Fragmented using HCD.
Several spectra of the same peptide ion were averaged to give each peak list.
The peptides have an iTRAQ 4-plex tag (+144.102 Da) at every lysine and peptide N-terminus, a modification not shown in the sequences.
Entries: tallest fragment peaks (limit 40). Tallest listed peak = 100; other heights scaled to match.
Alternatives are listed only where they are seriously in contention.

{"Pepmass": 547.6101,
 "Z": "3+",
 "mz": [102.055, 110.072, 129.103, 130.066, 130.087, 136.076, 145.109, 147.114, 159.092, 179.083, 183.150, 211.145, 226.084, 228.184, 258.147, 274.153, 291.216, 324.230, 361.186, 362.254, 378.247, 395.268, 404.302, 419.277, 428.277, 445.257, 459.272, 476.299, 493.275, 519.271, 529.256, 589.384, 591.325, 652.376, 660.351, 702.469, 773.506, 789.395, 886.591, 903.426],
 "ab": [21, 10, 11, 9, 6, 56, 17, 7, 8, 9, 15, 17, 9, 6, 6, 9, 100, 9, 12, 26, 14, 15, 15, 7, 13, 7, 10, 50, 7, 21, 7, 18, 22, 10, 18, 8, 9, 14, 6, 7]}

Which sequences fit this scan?
ESWIENFDNAK 99%

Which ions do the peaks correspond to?
y1: 291.216
y2: 362.254
y3: 476.299
y4: 591.325
b1: 274.153
b2: 361.186
b4: 660.351
b5: 789.395
y3-NH3: 459.272
b3-H2O: 529.256
a3: 519.271
Imm-E: 102.055
Imm-W: 159.092
tag ion: 145.109

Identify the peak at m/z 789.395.
m/z 789.395, ion b5, the first 5 residues (ESWIE), charge 1+.